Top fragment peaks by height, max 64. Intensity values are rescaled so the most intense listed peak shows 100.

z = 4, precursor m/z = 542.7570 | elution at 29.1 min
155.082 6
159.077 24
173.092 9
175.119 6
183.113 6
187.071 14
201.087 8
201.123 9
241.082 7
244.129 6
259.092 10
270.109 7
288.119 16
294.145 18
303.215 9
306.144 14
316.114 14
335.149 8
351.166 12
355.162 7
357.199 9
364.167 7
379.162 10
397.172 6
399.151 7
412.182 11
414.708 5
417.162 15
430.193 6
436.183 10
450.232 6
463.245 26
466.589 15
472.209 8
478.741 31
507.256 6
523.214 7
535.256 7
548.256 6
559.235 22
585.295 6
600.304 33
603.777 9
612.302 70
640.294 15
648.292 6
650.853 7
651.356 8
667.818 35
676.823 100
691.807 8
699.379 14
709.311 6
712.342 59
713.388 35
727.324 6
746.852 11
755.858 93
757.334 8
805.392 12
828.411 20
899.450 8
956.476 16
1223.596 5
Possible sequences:
* AATGEEVSAED(-h2o)LGGADLHC(cam)RK 85%
Calculated monoisotopic mass: 2166.9964 Da
Matched intensity: 78%
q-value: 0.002
Source protein: Methylcrotonoyl-CoA carboxylase beta chain, mitochondrial (MCCC2, Q9HCC0)
Measured neutral mass: 2166.999 Da
Annotated peaks:
676.823 y12 2+
755.858 y14 2+
612.302 y11 2+
712.342 y13 2+
667.818 y12-H2O 2+
713.388 y5
600.304 y4
478.741 y8 2+
463.245 y3
159.077 int(TG)
559.235 b6
828.411 y6
956.476 y8
288.119 int(TGE)
417.162 int(TGEE)
640.294 b7-H2O
316.114 int(GEE)
187.071 int(GE)
805.392 y15 2+
746.852 y14-H2O 2+
412.182 b5-H2O
259.092 int(EE)
303.215 y2
357.199 y5 2+
173.092 int(AT)
899.450 y7
201.087 int(AE)
241.082 int(EE-H2O)
270.109 int(TGE-H2O)
430.193 b5
450.232 y7 2+
507.256 y9 2+
397.172 int(ED(-h2o)LG)
727.324 b8-H2O
244.129 b3
155.082 int(AT-H2O)
414.708 y6 2+
1223.596 y11

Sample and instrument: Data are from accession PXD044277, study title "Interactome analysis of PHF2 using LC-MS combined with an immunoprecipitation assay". Sampled organism(s): Homo sapiens. Sample conditions: strain: HepG2; material: cells; genotype: overexpression of Flag/SBP-tagged PHF2; extract: streptavidin affinity pull-down; treatment: bait: Flag/SBP-PHF2. Proteolysis was carried out with trypsin. Note that the data were acquired on Q Exactive with HCD fragmentation.